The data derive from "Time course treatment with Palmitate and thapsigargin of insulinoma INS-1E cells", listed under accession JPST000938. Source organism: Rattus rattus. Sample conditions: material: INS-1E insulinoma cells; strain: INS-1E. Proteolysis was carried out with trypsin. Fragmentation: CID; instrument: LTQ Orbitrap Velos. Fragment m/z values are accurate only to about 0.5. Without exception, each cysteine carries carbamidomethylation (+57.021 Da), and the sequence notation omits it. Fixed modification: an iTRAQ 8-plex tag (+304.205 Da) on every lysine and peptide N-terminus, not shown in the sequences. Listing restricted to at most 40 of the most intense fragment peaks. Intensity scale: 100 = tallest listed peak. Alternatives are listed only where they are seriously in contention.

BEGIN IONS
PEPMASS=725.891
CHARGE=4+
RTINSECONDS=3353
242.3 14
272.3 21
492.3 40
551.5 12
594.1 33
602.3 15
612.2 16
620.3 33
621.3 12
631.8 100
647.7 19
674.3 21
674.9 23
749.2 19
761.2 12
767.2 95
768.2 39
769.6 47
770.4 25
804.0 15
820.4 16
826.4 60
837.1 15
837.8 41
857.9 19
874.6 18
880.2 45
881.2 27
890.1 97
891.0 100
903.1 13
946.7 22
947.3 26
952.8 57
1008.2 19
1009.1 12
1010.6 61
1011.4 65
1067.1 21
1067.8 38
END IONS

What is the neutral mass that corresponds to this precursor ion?
It is 2899.535 Da, since (m/z − 1.00728) × 4 gives that value.

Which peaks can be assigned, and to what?
mz,ion
492.3,y4
620.3,y5
767.2,y6
880.2,y7
804.0,y13²⁺
612.2,b5²⁺
647.7,b6²⁺
826.4,b9²⁺
891.0,b10²⁺
947.3,b11²⁺
1011.4,b12²⁺
1067.8,b13²⁺
602.3,y5-H2O
749.2,y6-H2O
621.3,y5+i
768.2,y6+i
881.2,y7+i

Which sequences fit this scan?
  ELDEKADELQLQLFQTESR (near certain, 99%)

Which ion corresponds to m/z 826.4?
m/z 826.4 is assigned as b9²⁺, that is, the first 9 residues (ELDEKADEL), charge 2+.

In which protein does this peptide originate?
Caspase recruitment domain-containing protein 9 (Card9, Q9EPY0, Rattus norvegicus), residues 387 to 405.

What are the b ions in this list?
b5, b6, b9, b10, b11, b12 and b13.